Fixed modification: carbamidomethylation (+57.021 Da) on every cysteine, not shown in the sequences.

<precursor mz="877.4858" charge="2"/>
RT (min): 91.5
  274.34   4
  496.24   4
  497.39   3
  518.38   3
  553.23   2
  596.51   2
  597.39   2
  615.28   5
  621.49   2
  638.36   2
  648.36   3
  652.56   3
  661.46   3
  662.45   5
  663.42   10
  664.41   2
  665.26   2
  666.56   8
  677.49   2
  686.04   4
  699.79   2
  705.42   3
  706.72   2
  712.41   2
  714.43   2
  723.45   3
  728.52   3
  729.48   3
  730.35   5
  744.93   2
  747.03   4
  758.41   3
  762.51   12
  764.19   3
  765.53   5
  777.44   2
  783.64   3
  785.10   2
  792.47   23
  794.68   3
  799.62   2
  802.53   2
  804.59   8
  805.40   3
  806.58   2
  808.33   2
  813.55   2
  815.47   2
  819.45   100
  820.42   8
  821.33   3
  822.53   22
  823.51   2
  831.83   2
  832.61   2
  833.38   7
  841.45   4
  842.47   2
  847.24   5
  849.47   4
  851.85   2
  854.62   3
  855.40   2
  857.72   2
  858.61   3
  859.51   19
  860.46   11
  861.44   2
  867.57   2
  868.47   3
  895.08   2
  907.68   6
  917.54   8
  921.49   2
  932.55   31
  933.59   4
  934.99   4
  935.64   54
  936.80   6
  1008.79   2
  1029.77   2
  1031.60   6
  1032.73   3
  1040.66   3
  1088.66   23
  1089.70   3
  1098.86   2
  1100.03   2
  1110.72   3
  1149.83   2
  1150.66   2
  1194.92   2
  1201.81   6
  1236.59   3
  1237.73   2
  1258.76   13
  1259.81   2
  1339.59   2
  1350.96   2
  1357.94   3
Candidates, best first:
1. GLPEVGLGVIPGFGGTQR: 0.99
Mods: none
Chemical formula: C79H128N22O23
Monoisotopic mass: 1752.9523 Da
Matched intensity: 58%
Backbone bonds with an ion: 9 of 17
Source protein: 3-hydroxybutyryl-CoA dehydratase (crt, Q1D5U2)
Protein positions: 129-146
Organism: Myxococcus xanthus
Neutral mass: 1752.957 Da
Termini: one end was not made by the enzyme
Residues whose order the peaks leave open: G1-L2, P3-V5, P11-G12, G14-R18
Peak identities: 496.24 (b5), 518.38 (y5), 638.36 (a7), 666.56 (b7), 723.45 (b8), 792.47 (y16++), 802.53 (y8-NH3), 804.59 (b9-H2O), 805.40 (b9-H2O iso1), 819.45 (y8), 820.42 (y8 iso1), 822.53 (b9), 823.51 (b9 iso1), 917.54 (b10-H2O), 932.55 (y9), 933.59 (y9 iso1), 935.64 (b10), 936.80 (b10 iso1), 1031.60 (y10), 1088.66 (y11), 1089.70 (b12), 1201.81 (y12), 1258.76 (y13), 1259.81 (y13 iso1)

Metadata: The biological source of the sample is Myxococcus xanthus DK 1622. Protease: trypsin. Instrument = LTQ Orbitrap Velos; fragmentation = CID. Fragment m/z values are accurate only to about 0.5.